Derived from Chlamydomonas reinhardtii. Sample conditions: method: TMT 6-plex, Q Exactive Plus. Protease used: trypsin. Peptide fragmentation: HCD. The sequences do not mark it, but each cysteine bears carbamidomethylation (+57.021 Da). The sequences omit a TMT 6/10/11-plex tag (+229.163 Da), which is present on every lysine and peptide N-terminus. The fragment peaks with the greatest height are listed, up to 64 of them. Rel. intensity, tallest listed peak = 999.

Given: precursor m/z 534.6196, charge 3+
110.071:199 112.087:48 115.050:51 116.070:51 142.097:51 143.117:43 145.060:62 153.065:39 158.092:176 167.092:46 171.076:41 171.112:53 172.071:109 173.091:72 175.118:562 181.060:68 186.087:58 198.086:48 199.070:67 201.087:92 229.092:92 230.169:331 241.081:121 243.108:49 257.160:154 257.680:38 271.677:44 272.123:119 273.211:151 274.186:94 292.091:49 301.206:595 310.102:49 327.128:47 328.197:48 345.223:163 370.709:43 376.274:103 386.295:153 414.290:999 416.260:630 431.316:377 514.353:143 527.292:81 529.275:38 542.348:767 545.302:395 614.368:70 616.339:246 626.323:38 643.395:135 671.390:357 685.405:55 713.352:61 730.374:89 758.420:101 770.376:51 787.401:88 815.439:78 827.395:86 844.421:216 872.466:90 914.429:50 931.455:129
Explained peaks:
112.087 imm R-NH3
115.050 int(GG)
143.117 int(AV-CO)
145.060 int(SG)
158.092 y1-NH3+
171.112 int(AV)
172.071 int(GN)
173.091 int(AE-CO)
175.118 y1+
186.087 int(NA)
201.087 int(AE)
229.092 int(GGN)
230.169 intact tag
243.108 int(GNA)
257.160 y2-NH3+
272.123 int(AEA)
273.211 a1+
274.186 y2+
301.206 b1+
328.197 y3-NH3+
345.223 y3+
386.295 a2+
414.290 b2+
416.260 y4+
514.353 a3+
527.292 y5-H2O+
542.348 b3+
545.302 y5+
616.339 y6+
643.395 a4+
671.390 b4+
713.352 y7-NH3+
730.374 y7+
758.420 b5+
770.376 y8-NH3+
787.401 y8+
815.439 b6+
827.395 y9-NH3+
844.421 y9+
872.466 b7+
914.429 y10-NH3+
931.455 y10+
Interpretation: ALQESGGNAEAAVR
Reliability: 99%
Modified residues: only the fixed ones
Calculated monoisotopic mass: 1600.8372 Da
Error: -0.1 ppm
Backbone bonds with an ion: 13 of 13
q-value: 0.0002
From protein: Uncharacterized protein (CHLRE_18g749797v5, A0A2K3CNK3)
Taxon: Chlamydomonas reinhardtii
Residues whose order the peaks leave open: none